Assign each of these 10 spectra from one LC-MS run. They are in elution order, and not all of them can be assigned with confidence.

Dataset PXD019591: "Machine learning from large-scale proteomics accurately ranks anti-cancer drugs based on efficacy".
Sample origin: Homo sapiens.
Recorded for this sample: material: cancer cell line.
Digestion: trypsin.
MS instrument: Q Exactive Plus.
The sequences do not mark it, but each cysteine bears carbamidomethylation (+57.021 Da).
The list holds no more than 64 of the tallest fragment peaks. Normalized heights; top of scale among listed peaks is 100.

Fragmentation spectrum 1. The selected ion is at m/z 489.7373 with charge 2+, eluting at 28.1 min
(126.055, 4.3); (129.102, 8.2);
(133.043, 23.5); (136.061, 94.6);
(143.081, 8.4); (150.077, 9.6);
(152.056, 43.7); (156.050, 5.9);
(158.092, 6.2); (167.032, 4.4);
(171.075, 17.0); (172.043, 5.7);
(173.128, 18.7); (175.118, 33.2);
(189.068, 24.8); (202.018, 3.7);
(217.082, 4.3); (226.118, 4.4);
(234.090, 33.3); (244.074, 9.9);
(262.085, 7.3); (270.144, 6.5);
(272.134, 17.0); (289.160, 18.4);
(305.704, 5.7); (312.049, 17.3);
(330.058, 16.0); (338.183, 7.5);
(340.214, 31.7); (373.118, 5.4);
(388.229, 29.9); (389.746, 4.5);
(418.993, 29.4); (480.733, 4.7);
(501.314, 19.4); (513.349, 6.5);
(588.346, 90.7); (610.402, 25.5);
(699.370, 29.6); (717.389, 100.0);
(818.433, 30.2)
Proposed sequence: CTGEKLDR
Probability correct: 40%
Alternatives: CTEGKLDR, 10%
Matched peaks (best match):
(126.055, 4.3) <?>; (129.102, 8.2) <?>;
(133.043, 23.5) <a1+>; (136.061, 94.6) <?>;
(143.081, 8.4) <?>; (150.077, 9.6) <?>;
(152.056, 43.7) <?>; (156.050, 5.9) <?>;
(158.092, 6.2) <y1-NH3+>; (167.032, 4.4) <?>;
(171.075, 17.0) <?>; (172.043, 5.7) <?>;
(173.128, 18.7) <?>; (175.118, 33.2) <y1+>;
(189.068, 24.8) <?>; (202.018, 3.7) <?>;
(217.082, 4.3) <?>; (226.118, 4.4) <?>;
(234.090, 33.3) <a2+>; (244.074, 9.9) <b2-H2O+>;
(262.085, 7.3) <b2+>; (270.144, 6.5) <?>;
(272.134, 17.0) <y2-H2O+>; (289.160, 18.4) <?>;
(305.704, 5.7) <?>; (312.049, 17.3) <?>;
(330.058, 16.0) <?>; (338.183, 7.5) <?>;
(340.214, 31.7) <?>; (373.118, 5.4) <?>;
(388.229, 29.9) <?>; (389.746, 4.5) <?>;
(418.993, 29.4) <?>; (480.733, 4.7) <parent-H2O++>;
(501.314, 19.4) <?>; (513.349, 6.5) <?>;
(588.346, 90.7) <?>; (610.402, 25.5) <?>;
(699.370, 29.6) <y6-H2O+>; (717.389, 100.0) <y6+>;
(818.433, 30.2) <y7+>

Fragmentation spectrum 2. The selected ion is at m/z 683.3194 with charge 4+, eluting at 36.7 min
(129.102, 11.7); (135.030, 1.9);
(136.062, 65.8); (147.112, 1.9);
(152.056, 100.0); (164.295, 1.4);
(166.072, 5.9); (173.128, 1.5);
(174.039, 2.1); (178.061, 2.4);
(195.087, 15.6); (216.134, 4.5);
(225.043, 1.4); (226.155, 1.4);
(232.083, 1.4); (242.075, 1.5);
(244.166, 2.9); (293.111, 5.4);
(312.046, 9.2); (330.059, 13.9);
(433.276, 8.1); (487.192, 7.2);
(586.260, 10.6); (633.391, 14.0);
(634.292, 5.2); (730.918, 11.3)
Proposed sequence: GHYEVTGS[Phospho]DDETGKLQGSGVSLASKK
Probability correct: 40%
Alternatives: GHYEVT[Phospho]GSDDETGKLQGSGVSLASKK, 25%; GHYEVTGSDDETGKLQGS[Phospho]GVSLASKK, 20%; GHYEVTGSDDET[Phospho]GKLQGSGVSLASKK, 5%
Matched peaks (best match):
(129.102, 11.7) <y1-H2O+>; (135.030, 1.9) <?>;
(136.062, 65.8) <?>; (147.112, 1.9) <y1+>;
(152.056, 100.0) <?>; (164.295, 1.4) <?>;
(166.072, 5.9) <?>; (173.128, 1.5) <?>;
(174.039, 2.1) <?>; (178.061, 2.4) <?>;
(195.087, 15.6) <b2+>; (216.134, 4.5) <?>;
(225.043, 1.4) <?>; (226.155, 1.4) <?>;
(232.083, 1.4) <?>; (242.075, 1.5) <?>;
(244.166, 2.9) <?>; (293.111, 5.4) <?>;
(312.046, 9.2) <?>; (330.059, 13.9) <?>;
(433.276, 8.1) <y4+>; (487.192, 7.2) <b4+>;
(586.260, 10.6) <b5+>; (633.391, 14.0) <y6+>;
(634.292, 5.2) <?>; (730.918, 11.3) <y15++>

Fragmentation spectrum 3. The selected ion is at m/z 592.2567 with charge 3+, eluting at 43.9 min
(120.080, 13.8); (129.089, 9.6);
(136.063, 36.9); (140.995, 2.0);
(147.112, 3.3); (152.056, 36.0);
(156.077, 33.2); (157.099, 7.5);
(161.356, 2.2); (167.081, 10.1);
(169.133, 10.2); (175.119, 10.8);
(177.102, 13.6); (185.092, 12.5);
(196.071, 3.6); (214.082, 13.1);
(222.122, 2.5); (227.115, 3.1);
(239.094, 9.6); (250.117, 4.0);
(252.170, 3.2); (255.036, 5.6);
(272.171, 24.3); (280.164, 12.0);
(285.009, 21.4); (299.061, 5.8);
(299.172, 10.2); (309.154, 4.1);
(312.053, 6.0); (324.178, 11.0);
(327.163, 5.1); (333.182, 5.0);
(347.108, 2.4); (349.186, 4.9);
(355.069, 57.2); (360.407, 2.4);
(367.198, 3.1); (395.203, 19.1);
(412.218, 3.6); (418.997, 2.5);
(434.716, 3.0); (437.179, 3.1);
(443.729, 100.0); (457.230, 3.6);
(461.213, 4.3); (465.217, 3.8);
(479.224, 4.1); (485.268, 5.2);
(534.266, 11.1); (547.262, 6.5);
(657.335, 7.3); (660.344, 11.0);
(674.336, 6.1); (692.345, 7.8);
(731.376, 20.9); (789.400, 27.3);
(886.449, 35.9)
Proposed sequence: no confident match

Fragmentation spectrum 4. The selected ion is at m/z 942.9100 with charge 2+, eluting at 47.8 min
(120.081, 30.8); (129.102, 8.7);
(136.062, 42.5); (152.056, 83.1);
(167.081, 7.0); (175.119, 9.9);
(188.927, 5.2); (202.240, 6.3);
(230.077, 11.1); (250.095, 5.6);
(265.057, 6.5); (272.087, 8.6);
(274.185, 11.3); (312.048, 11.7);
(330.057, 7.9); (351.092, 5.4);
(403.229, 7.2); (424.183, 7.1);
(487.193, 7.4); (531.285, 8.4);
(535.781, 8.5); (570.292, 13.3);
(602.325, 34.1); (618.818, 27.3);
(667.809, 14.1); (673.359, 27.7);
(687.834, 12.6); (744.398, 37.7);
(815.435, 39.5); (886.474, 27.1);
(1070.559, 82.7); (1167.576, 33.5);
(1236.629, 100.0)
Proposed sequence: DGGFSSPS[Phospho]PSAAAAAQEVR
Probability correct: 99%
Matched peaks:
(120.081, 30.8) <imm(F)>; (129.102, 8.7) <?>;
(136.062, 42.5) <?>; (152.056, 83.1) <?>;
(167.081, 7.0) <?>; (175.119, 9.9) <y1+>;
(188.927, 5.2) <?>; (202.240, 6.3) <?>;
(230.077, 11.1) <b3+>; (250.095, 5.6) <?>;
(265.057, 6.5) <int. PS[Phospho]>; (272.087, 8.6) <?>;
(274.185, 11.3) <y2+>; (312.048, 11.7) <?>;
(330.057, 7.9) <?>; (351.092, 5.4) <?>;
(403.229, 7.2) <y3+>; (424.183, 7.1) <?>;
(487.193, 7.4) <?>; (531.285, 8.4) <y4+>;
(535.781, 8.5) <y11++>; (570.292, 13.3) <y12-H3PO4++>;
(602.325, 34.1) <y5+>; (618.818, 27.3) <y13-H3PO4++>;
(667.809, 14.1) <y13++>; (673.359, 27.7) <y6+>;
(687.834, 12.6) <?>; (744.398, 37.7) <y7+>;
(815.435, 39.5) <y8+>; (886.474, 27.1) <y9+>;
(1070.559, 82.7) <y11+>; (1167.576, 33.5) <?>;
(1236.629, 100.0) <y13-H3PO4+>

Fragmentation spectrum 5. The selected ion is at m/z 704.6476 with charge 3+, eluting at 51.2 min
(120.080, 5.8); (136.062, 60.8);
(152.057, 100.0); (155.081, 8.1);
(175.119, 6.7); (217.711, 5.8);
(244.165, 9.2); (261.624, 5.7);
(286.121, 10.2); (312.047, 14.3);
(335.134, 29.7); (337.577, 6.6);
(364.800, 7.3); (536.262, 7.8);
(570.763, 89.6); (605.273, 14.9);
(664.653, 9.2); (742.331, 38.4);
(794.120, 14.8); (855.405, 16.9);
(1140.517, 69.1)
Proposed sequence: QAS[Phospho]TVEYLPGMLHSNCPK
Probability correct: 35%
Alternatives: QAST[Phospho]VEYLPGMLHSNCPK, 30%; QASTVEY[Phospho]LPGMLHSNCPK, 20%
Matched peaks (best match):
(120.080, 5.8) <?>; (136.062, 60.8) <?>;
(152.057, 100.0) <?>; (155.081, 8.1) <int. PG>;
(175.119, 6.7) <?>; (217.711, 5.8) <?>;
(244.165, 9.2) <y2+>; (261.624, 5.7) <?>;
(286.121, 10.2) <int. PGM>; (312.047, 14.3) <?>;
(335.134, 29.7) <?>; (337.577, 6.6) <?>;
(364.800, 7.3) <?>; (536.262, 7.8) <int. PGMLH>;
(570.763, 89.6) <y10++>; (605.273, 14.9) <y5+>;
(664.653, 9.2) <?>; (742.331, 38.4) <y6+>;
(794.120, 14.8) <?>; (855.405, 16.9) <y7+>;
(1140.517, 69.1) <y10+>

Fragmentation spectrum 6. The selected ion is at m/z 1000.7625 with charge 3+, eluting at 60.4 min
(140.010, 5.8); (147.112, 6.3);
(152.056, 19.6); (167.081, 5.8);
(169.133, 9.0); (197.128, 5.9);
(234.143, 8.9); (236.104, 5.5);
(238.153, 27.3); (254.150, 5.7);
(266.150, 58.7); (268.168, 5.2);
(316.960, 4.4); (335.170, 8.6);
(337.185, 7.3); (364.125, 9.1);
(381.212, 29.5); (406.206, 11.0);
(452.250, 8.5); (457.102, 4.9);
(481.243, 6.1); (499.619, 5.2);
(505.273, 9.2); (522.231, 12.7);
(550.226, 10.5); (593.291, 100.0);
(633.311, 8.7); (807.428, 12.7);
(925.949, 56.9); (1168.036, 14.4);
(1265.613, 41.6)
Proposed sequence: VSS[Phospho]PVASGMSS[Phospho]PSGGSTVSFSHTLPDFSK
Probability correct: 40%
Alternatives: VSS[Phospho]PVAS[Phospho]GMSSPSGGSTVSFSHTLPDFSK, 15%; VSS[Phospho]PVASGMS[Phospho]SPSGGSTVSFSHTLPDFSK, 10%; VS[Phospho]SPVASGMSS[Phospho]PSGGSTVSFSHTLPDFSK, 10%
Matched peaks (best match):
(140.010, 5.8) <?>; (147.112, 6.3) <y1+>;
(152.056, 19.6) <?>; (167.081, 5.8) <?>;
(169.133, 9.0) <int. PV-CO>; (197.128, 5.9) <int. PV>;
(234.143, 8.9) <y2+>; (236.104, 5.5) <?>;
(238.153, 27.3) <?>; (254.150, 5.7) <?>;
(266.150, 58.7) <?>; (268.168, 5.2) <?>;
(316.960, 4.4) <?>; (335.170, 8.6) <?>;
(337.185, 7.3) <?>; (364.125, 9.1) <int. S[Phospho]PV>;
(381.212, 29.5) <y3+>; (406.206, 11.0) <?>;
(452.250, 8.5) <b5-H3PO4+>; (457.102, 4.9) <?>;
(481.243, 6.1) <?>; (499.619, 5.2) <?>;
(505.273, 9.2) <?>; (522.231, 12.7) <a5+>;
(550.226, 10.5) <b5+>; (593.291, 100.0) <y5+>;
(633.311, 8.7) <y11++>; (807.428, 12.7) <y7+>;
(925.949, 56.9) <y18++>; (1168.036, 14.4) <?>;
(1265.613, 41.6) <y11+>

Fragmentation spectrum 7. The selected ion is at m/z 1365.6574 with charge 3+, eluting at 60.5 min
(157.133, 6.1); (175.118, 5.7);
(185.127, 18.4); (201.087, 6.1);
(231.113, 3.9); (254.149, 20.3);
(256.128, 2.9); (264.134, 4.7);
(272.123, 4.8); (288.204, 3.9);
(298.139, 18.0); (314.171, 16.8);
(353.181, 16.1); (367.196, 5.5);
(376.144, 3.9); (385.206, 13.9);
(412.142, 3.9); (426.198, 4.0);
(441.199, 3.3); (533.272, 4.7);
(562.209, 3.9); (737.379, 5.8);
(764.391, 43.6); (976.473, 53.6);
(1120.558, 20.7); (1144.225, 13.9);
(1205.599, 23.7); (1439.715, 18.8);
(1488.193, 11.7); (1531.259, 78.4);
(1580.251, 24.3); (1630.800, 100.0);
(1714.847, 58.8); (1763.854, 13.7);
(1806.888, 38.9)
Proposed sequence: LAEAPSPAPTPSPTPVEDLGPQTSTSPGRLS[Phospho]PDFAEELR
Probability correct: 45%
Alternatives: LAEAPSPAPTPSPTPVEDLGPQTSTS[Phospho]PGRLSPDFAEELR, 25%; LAEAPSPAPTPSPTPVEDLGPQTS[Phospho]TSPGRLSPDFAEELR, 5%
Matched peaks (best match):
(157.133, 6.1) <a2+>; (175.118, 5.7) <y1+>;
(185.127, 18.4) <b2+>; (201.087, 6.1) <int. AE>;
(231.113, 3.9) <?>; (254.149, 20.3) <?>;
(256.128, 2.9) <int. APS>; (264.134, 4.7) <?>;
(272.123, 4.8) <int. AEA>; (288.204, 3.9) <y2+>;
(298.139, 18.0) <int. EAP>; (314.171, 16.8) <b3+>;
(353.181, 16.1) <int. APSP>; (367.196, 5.5) <b4-H2O+>;
(376.144, 3.9) <?>; (385.206, 13.9) <b4+>;
(412.142, 3.9) <?>; (426.198, 4.0) <?>;
(441.199, 3.3) <int. PVED>; (533.272, 4.7) <?>;
(562.209, 3.9) <?>; (737.379, 5.8) <b8+>;
(764.391, 43.6) <y6+>; (976.473, 53.6) <y8+>;
(1120.558, 20.7) <y21-H3PO4++>; (1144.225, 13.9) <?>;
(1205.599, 23.7) <?>; (1439.715, 18.8) <y27-H3PO4++>;
(1488.193, 11.7) <?>; (1531.259, 78.4) <?>;
(1580.251, 24.3) <?>; (1630.800, 100.0) <y31-H3PO4++>;
(1714.847, 58.8) <y33-H3PO4++>; (1763.854, 13.7) <y33++>;
(1806.888, 38.9) <y35-H3PO4++>

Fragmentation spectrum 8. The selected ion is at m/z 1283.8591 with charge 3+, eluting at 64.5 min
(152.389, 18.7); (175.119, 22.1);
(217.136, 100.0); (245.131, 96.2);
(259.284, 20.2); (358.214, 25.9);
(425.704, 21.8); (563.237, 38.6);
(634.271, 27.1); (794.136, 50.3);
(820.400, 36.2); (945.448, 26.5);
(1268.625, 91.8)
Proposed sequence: MLLASTS[Phospho]SCAS[Phospho]DDFDQASYVGTNPSHSLLAGESDR
Probability correct: 5%
Alternatives: MLLASTSS[Phospho]CAS[Phospho]DDFDQASYVGTNPSHSLLAGESDR, 5%; MLLASTS[Phospho]S[Phospho]CASDDFDQASYVGTNPSHSLLAGESDR, 5%; MLLAS[Phospho]TSSCAS[Phospho]DDFDQASYVGTNPSHSLLAGESDR, 5%
Matched peaks (best match):
(152.389, 18.7) <?>; (175.119, 22.1) <y1+>;
(217.136, 100.0) <a2+>; (245.131, 96.2) <b2+>;
(259.284, 20.2) <?>; (358.214, 25.9) <b3+>;
(425.704, 21.8) <?>; (563.237, 38.6) <y5+>;
(634.271, 27.1) <y6+>; (794.136, 50.3) <?>;
(820.400, 36.2) <y16++>; (945.448, 26.5) <y18++>;
(1268.625, 91.8) <y12+>

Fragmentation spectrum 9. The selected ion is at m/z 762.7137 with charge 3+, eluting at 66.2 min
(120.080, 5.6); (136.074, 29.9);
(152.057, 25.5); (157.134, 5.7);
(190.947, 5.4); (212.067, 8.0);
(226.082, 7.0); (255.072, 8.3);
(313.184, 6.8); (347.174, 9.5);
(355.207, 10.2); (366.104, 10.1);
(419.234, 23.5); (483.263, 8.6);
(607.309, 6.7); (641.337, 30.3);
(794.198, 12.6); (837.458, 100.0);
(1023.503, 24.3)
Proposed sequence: no reliable match

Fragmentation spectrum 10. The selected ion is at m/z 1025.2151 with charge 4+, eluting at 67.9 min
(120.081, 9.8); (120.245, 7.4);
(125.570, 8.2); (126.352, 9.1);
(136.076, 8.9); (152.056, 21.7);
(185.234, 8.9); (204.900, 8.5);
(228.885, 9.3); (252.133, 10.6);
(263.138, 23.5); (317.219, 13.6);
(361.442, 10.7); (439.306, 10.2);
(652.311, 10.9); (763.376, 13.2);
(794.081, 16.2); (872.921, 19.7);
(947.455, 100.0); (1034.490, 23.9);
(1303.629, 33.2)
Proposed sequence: QSSASGYQAPSTPSFPVS[Phospho]PAYYPGLSSPATSPSPDSAAFR
Probability correct: 15%
Alternatives: QSSASGYQAPST[Phospho]PSFPVSPAYYPGLSSPATSPSPDSAAFR, 10%; QSSASGY[Phospho]QAPSTPSFPVSPAYYPGLSSPATSPSPDSAAFR, 5%
Matched peaks (best match):
(120.081, 9.8) <imm(F)>; (120.245, 7.4) <?>;
(125.570, 8.2) <?>; (126.352, 9.1) <?>;
(136.076, 8.9) <imm(Y)>; (152.056, 21.7) <?>;
(185.234, 8.9) <?>; (204.900, 8.5) <?>;
(228.885, 9.3) <?>; (252.133, 10.6) <?>;
(263.138, 23.5) <?>; (317.219, 13.6) <?>;
(361.442, 10.7) <?>; (439.306, 10.2) <?>;
(652.311, 10.9) <y13++>; (763.376, 13.2) <y7+>;
(794.081, 16.2) <?>; (872.921, 19.7) <y18++>;
(947.455, 100.0) <y9+>; (1034.490, 23.9) <y10+>;
(1303.629, 33.2) <y13+>